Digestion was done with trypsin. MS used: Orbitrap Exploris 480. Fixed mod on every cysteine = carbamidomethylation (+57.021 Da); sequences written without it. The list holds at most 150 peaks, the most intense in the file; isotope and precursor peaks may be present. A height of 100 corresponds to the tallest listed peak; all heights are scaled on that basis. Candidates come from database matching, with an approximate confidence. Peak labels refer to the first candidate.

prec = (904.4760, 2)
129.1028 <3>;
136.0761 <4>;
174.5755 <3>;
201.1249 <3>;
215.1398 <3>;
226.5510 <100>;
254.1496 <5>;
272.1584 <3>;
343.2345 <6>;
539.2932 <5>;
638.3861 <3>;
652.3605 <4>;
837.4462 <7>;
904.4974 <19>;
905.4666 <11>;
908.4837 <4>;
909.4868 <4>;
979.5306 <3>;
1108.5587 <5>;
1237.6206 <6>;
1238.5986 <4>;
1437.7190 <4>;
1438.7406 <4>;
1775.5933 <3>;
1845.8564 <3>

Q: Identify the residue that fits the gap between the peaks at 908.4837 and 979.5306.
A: The separation is 71.0469, consistent with alanine (A) at residue mass 71.0371.

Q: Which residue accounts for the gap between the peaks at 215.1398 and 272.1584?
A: gap=57.0186; residue=glycine (G); residue mass=57.0215

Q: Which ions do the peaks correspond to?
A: 539.29 y5 | 652.36 y6 | 837.45 y8 | 908.48 y9 | 979.53 y10 | 1108.56 y11 | 1237.62 y12 | 1437.72 y14 | 215.14 b2 | 272.16 b3 | 129.10 y1-H2O | 254.15 b3-H2O | 909.49 y9 13C

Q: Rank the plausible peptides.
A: LTGVSIEEAAGQISFTGK - 99%

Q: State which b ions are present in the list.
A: b2 and b3.

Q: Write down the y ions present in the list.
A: y5, y6, y8, y9, y10, y11, y12 and y14.

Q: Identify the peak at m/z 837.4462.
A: The peak at m/z 837.4462 is assigned to y8, which represents the last 8 residues (GQISFTGK), charge 1+.